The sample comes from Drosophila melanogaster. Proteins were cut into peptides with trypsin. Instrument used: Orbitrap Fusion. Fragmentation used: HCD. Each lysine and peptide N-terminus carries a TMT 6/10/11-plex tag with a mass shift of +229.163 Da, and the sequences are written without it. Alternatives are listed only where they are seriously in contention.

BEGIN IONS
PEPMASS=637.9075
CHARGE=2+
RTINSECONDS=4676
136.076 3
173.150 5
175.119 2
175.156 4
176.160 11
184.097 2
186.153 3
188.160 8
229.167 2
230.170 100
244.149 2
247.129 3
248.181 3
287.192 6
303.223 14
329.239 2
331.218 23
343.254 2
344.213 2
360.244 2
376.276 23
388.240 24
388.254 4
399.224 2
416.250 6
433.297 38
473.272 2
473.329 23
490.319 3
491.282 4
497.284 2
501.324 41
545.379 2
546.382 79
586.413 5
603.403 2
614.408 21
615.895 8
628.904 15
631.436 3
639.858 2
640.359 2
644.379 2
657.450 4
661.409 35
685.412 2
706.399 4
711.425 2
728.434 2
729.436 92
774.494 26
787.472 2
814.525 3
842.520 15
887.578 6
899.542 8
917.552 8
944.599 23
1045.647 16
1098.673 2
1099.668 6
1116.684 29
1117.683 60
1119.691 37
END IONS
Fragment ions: 230.170 is intact tag, 729.436 is b5, 546.382 is y3, 501.324 is b3, 433.297 is y2, 661.409 is y4, 774.494 is y5, 388.240 is b2, 376.276 is y1, 331.218 is b1, 944.599 is y7, 473.329 is a3, 614.408 is b4, 842.520 is b6, 628.904 is prec-H2O^2+, 303.223 is a1, 899.542 is b7, 887.578 is y6, 586.413 is a4, 814.525 is a6, 711.425 is b5-H2O, 360.244 is a2, 399.224 is int(GLLD), 644.379 is y4-NH3
Match: TGLLDLGK 99%
Mods: only the fixed ones; Explained intensity: 70%; Cleavages seen: 7 of 7; Source protein: Bifunctional purine biosynthesis protein ATIC (BEST:GH11240, Q9VC18); Protein positions: 15-22; Residues whose order the peaks leave open: none